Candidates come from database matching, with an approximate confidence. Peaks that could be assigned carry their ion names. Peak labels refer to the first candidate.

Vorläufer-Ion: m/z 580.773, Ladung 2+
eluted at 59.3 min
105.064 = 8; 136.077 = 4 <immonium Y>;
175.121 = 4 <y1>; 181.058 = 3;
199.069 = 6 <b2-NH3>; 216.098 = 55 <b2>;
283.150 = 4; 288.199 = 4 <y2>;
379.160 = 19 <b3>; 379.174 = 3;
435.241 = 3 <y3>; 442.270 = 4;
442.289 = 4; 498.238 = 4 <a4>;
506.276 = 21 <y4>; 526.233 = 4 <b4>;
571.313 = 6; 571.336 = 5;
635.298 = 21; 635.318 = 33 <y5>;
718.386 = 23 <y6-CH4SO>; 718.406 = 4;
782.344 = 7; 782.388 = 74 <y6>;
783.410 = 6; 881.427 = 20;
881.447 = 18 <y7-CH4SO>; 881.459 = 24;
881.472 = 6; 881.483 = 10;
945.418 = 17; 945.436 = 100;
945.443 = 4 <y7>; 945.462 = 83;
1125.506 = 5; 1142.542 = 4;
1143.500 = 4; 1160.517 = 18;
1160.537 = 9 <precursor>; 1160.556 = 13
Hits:
1) SQYFEAM(ox)LR [99%]
Modified residues: oxidation on M7 | Monoisotopic mass: 1159.5332 Da | Organism: Fasciola hepatica | Stretches of unproven order: S1-Q2

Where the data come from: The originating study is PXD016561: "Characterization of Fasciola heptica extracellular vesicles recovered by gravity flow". The sample is from Fasciola hepatica. The study characterises the protein cargo of extracellular vesicles released in vitro by adult Fasciola hepatica and isolated by a gravity flow dialysis method, comparing it with vesicles from differential centrifugation, and tests their immunomodulatory effects on murine dendritic cells. The deposited data are a shotgun proteomics identification of the gravity-flow vesicles. Extracellular vesicles from 5 h adult worm excretory-secretory culture, concentrated by gravity flow dialysis (1000 kDa) and 0.2 µm filtered; in-solution trypsin digestion, C18 stage tip, nanoLC-ESI-MS/MS on Orbitrap Fusion, Mascot/Scaffold search. The sample was digested using trypsin.